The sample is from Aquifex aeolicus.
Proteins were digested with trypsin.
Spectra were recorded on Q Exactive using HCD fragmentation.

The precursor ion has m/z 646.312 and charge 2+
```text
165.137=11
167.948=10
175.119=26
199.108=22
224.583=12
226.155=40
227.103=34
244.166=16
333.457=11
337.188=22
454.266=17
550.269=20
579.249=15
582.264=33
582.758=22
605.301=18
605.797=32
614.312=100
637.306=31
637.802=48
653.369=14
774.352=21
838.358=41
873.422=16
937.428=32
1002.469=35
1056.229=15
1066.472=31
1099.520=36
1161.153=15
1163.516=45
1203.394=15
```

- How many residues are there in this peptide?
  Number of residues: 11.

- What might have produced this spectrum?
  KPEVSTAM[Oxidation]PC[Carbamidomethyl]R [0.99]

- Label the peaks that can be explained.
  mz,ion
175.119,y1
199.108,int(PE-CO)
226.155,b2
227.103,int(PE)
337.188,b3-H2O
454.266,b4
550.269,y10-CH4SO²⁺
579.249,y4
582.264,y10²⁺
614.312,precursor-CH4SO²⁺
637.306,precursor-H2O²⁺
637.802,precursor-NH3²⁺
838.358,y7
873.422,y8-CH4SO
937.428,y8
1002.469,y9-CH4SO
1066.472,y9
1099.520,y10-CH4SO
1163.516,y10

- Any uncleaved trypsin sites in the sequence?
  No.